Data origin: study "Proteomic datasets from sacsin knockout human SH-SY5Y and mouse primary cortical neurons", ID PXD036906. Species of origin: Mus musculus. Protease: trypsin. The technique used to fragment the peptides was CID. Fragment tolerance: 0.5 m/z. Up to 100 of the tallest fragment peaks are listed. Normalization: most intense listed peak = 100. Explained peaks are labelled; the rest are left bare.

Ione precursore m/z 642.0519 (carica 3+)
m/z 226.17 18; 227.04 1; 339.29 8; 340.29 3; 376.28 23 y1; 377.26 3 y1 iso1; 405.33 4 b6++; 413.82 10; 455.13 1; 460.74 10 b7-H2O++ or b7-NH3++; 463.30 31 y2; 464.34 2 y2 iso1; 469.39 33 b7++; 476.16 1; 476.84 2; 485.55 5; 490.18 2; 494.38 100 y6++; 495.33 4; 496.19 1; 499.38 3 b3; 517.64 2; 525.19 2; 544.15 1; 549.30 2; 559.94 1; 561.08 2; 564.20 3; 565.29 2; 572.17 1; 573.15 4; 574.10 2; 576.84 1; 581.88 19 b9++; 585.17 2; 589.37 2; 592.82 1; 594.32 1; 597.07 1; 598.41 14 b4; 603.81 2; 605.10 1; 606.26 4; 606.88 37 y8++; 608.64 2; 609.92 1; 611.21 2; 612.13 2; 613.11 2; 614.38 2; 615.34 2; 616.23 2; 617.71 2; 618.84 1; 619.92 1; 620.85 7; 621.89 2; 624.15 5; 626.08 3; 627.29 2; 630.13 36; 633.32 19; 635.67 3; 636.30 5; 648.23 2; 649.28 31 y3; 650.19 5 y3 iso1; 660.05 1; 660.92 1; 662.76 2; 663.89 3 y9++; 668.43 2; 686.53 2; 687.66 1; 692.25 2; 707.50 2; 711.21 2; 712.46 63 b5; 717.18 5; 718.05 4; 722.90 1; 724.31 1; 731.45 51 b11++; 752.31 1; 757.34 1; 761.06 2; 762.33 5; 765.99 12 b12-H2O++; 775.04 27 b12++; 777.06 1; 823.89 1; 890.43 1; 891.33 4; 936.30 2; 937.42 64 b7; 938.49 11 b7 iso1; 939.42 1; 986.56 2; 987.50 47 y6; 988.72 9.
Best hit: (tmt)-VAVVNPQPQLWSK(tmt) (0.99)
Modified residues: a TMT 6/10/11-plex tag on the N-terminus and a TMT 6/10/11-plex tag on K13
Calculated monoisotopic mass: 1923.1348 Da
Error: -0.5 ppm
Explained intensity: 70%
Source protein: Ras association (RalGDS/AF-6) and pleckstrin homology domains 1 (Raph1, F2Z3U3)
Precursor neutral mass: 1923.134 Da
Order taken from the database: V1-V3, P8-Q9